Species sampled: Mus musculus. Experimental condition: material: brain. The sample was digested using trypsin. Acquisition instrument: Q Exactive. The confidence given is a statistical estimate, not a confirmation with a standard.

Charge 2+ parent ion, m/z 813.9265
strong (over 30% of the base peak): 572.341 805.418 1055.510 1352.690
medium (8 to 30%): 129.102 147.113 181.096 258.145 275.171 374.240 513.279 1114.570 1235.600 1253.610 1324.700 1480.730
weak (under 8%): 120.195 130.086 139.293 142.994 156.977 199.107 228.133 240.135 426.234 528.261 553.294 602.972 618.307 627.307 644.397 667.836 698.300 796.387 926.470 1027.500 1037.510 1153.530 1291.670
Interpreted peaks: y1 +K 147.113 | y2 +Q 275.171 | y3 +V 374.240 | y5 +PT 572.341 | y11 1114.570 | b4 513.279 | b9 926.470 | b10 +E 1055.510 | b10^2+ 528.261 | b12 +PT 1253.610 | b12^2+ 627.307 | b13 +V 1352.690 | b14 +Q 1480.730 | y1-18 129.102 | y1-17 130.086 | y2-17 258.145 | b10-18 1037.510 | b12-18 1235.600 | b12-18^2+ 618.307 | b13-18^2+ 667.836 | precursor-17^2+ 805.418 | int(PT-18) 181.096 | int(PT) 199.107 | int(NL) 228.133 | int(PTVQ) 426.234
Top hit: ENLRPASSAEPTVQK, highly likely, 90%
Molecular formula: C68H115N21O25 | Monoisotopic mass: 1625.8373 Da | Precursor error: +0.7 ppm | Share of listed intensity explained: 88% | Bond coverage: 6 of 14 | Protein: Junctophilin-3 (Jph3, Q9ET77) | Residues: 658-672 | Species: Mus musculus | Measured neutral mass: 1625.838 Da